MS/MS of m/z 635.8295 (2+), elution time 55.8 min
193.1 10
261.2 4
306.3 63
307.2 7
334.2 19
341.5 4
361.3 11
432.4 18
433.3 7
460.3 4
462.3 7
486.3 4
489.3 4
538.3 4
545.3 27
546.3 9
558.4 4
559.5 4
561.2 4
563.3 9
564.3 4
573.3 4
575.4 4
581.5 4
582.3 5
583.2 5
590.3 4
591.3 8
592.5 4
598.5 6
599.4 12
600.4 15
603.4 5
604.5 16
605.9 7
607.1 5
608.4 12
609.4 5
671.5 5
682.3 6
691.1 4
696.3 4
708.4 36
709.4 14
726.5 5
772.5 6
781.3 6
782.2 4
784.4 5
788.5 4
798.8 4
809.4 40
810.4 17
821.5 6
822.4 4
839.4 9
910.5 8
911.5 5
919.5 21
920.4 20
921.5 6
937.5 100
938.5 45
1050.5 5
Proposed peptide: [+57.0215]-YLQTYLAWR (0.80)
Precursor neutral mass: 1269.644 Da
Fragment assignments:
a1: 193.1
a2: 306.3
b2: 334.2
y2: 361.3
y3: 432.4
y3 isotope: 433.3
b3: 462.3
y4 or b4-H2O: 545.3
b4: 563.3
b4 isotope: 564.3
y5: 708.4
b5: 726.5
y6: 809.4
y6 isotope: 810.4
b6: 839.4
b7: 910.5
b7 isotope: 911.5
y7-H2O: 919.5
y7: 937.5
y7 isotope: 938.5
y8: 1050.5

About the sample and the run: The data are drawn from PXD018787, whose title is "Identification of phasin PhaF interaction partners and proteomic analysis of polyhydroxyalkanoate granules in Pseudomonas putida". The material is from Pseudomonas putida KT2440. Experimental condition: strain: KT2440; material: PHA granules; medium: M63 nitrogen-limited minimal medium with 15 mM sodium octanoate; time: 24 hours; extract: sucrose gradient granule isolation. Digest: trypsin. The fragmentation method was CID, and the measurements were made on LTQ Orbitrap Velos. Expect fragment mass errors of up to 0.5 m/z.